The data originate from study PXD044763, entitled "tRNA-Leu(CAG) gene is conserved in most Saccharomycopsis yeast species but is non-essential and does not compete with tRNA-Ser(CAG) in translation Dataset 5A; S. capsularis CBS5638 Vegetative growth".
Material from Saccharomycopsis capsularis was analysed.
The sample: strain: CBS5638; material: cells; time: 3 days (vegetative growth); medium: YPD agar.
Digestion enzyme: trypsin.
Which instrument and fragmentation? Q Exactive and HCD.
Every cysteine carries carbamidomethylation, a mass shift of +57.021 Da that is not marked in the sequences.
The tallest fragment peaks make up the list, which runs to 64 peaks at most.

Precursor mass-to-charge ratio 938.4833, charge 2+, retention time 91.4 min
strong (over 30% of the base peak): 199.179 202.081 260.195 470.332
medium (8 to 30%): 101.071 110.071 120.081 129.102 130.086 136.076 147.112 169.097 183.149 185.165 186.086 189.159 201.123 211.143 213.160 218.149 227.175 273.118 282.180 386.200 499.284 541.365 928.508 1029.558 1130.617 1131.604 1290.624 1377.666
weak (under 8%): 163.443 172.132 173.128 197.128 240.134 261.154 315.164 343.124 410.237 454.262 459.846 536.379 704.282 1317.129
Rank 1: IISNASCTTNCLAPLIK, 99%
Mods: only the fixed ones
Chemical formula: C79H138N22O26S2
Mass error: -3.9 ppm
Intensity explained: 72%
Bonds covered: 8 of 16
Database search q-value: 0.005
Protein: Glyceraldehyde-3-phosphate dehydrogenase (DASC09_009090, A0AAV5QGU4)
Position in protein: 155-171
Measured neutral mass: 1874.952 Da
Specificity: one end was not made by the enzyme
Order not fixed by the main ion series: S3-A5, S6-C7, T9-L12, P14-L15
Explained peaks: y1-H2O 129.102 | y1-NH3 130.086 | y1 147.112 | internal AP 169.097 | internal IS-CO 173.128 | internal PL-CO 183.149 | internal NA 186.086 | a2 199.179 | internal IS 201.123 | internal SN 202.081 | internal PL 211.143 | b2 227.175 | y2 260.195 | internal SNA 273.118 | internal LAP 282.180 | internal ISN 315.164 | internal ISNA 386.200 | b4-H2O 410.237 | y4 470.332 | b5 499.284 | y5 541.365 | y9 1029.558 | y10 1130.617 | y12 1377.666